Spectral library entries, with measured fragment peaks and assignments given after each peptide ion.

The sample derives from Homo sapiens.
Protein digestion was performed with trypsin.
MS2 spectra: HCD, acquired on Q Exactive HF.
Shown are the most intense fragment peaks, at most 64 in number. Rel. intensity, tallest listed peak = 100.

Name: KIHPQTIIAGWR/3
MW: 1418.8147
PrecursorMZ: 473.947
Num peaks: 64
56.050 2
60.045 2
60.082 2
69.071 4
70.066 42 Imm-P
72.081 33
74.061 5 Imm-T
84.045 14 Imm-Q-NH3
84.081 19 Imm-K-NH3
86.097 100 Imm-L/I
101.071 11 Imm-Q
102.055 2
110.072 26 Imm-H
115.087 4
120.081 37
129.066 2 int AG
129.102 14
132.081 2
136.076 4
159.091 2 Imm-W
175.119 14 y_1
177.102 10
187.108 3
187.144 3
199.180 4
200.139 3
201.124 2
217.097 3
221.140 3
226.118 9 int PQ
235.109 2
238.652 3 b_4 2+
239.114 2
240.097 3
242.150 3 int IAG
247.107 3
251.150 3 int IH
257.123 3
274.118 3
280.171 3
288.202 2
294.168 2 b_5-NH3 2+
302.680 2 b_5 2+
309.156 2
327.169 2
335.687 3
344.204 4
346.713 5
361.237 3 b_3-H2O
362.216 2 b_3-NH3
370.207 2
379.244 5 b_3
385.255 3
418.219 7 y_3
489.256 12 y_4
557.342 3
595.364 2
602.340 12 y_5
656.405 4
687.391 2 b_6-H2O
692.419 8
705.401 2 b_6
743.436 3
913.439 3
P(correct): 0.99